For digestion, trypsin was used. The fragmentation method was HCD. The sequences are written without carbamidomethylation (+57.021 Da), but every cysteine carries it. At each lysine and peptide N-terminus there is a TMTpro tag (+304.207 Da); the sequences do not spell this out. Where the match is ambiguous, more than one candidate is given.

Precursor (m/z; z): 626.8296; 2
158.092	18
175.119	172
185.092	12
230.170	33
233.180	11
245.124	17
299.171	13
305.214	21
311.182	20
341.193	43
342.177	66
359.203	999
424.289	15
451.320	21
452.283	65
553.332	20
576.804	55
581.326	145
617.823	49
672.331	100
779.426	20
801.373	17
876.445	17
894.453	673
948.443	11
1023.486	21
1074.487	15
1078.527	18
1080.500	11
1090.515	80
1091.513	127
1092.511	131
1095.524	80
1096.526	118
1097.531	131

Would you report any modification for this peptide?
No modification to report.

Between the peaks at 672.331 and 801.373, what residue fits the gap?
The separation is 129.042, consistent with glutamate (E) at residue mass 129.043.

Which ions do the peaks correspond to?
{"y1-NH3": 158.092, "y1": 175.119, "PS internal": 185.092, "y2-NH3": 245.124, "intact tag": 305.214, "y3-H2O": 341.193, "y3-NH3": 342.177, "y3": 359.203, "a1": 424.289, "b1": 452.283, "a2": 553.332, "b2": 581.326, "p-H2O++": 617.823, "y6": 672.331, "b4": 779.426, "y7": 801.373, "b5-H2O": 876.445, "b5": 894.453, "b7": 1078.527}

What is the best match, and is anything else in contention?
FEPTDPSR
Reliability: confident, 98%

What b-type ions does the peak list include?
b1, b2, b4, b5 and b7.